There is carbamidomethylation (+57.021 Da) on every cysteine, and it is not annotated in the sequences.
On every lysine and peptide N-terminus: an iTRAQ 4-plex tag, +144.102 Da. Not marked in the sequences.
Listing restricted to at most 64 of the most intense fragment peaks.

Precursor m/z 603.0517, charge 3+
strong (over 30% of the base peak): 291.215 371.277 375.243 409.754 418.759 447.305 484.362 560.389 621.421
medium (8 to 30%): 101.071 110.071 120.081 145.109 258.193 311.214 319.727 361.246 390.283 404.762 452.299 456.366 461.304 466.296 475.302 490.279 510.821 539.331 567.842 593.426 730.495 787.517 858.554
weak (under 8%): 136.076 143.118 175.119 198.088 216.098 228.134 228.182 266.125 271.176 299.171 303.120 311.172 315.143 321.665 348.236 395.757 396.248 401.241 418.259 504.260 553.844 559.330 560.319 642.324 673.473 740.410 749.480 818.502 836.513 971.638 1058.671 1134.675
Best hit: LLIHQSLAGGIIGVK
P(correct): 99%
Alternative assignments: none
Mods: only the fixed ones
Formula: C78[13C]6H147N21[15N]2O20
Calculated mass: 1806.1335 Da
Error: -0.1 ppm
Matched intensity: 83%
Cleavages seen: 14 of 14
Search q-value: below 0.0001
Source protein: Heterogeneous nuclear ribonucleoprotein K (Hnrnpk, P61979)
Location: 149-163
Species: Mus musculus
Measured neutral mass: 1806.133 Da
Assignments:
  447.305 y3
  418.759 b6²⁺
  291.215 y1
  409.754 b6-H2O²⁺
  560.389 y4
  484.362 b3
  375.243 b5²⁺
  621.421 b4
  371.277 b2
  787.517 y7
  390.283 y2
  110.071 immonium H
  858.554 y8
  466.296 b7-H2O²⁺
  311.214 b4²⁺
  593.426 a4
  567.842 b10²⁺
  145.109 cleaved tag
  101.071 immonium Q
  539.331 b9²⁺
  475.302 b7²⁺
  456.366 a3
  510.821 b8²⁺
  730.495 y6
  258.193 b1
  749.480 b5
  1134.675 b10
  198.088 internal QS-H2O
  216.098 internal QS
  299.171 internal LAGG
  673.473 y5
  836.513 b6
  1058.671 y10
  971.638 y9
  818.502 b6-H2O
  266.125 internal HQ
  228.134 internal GGI
  559.330 b10-NH3²⁺

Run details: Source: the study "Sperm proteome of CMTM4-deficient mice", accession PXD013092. Organism(s): Mus musculus. Conditions of this sample: material: sperm; itraq mix: Cmtm4 knockout and wild type. Proteins were digested with trypsin. Note that the instrument was Q Exactive.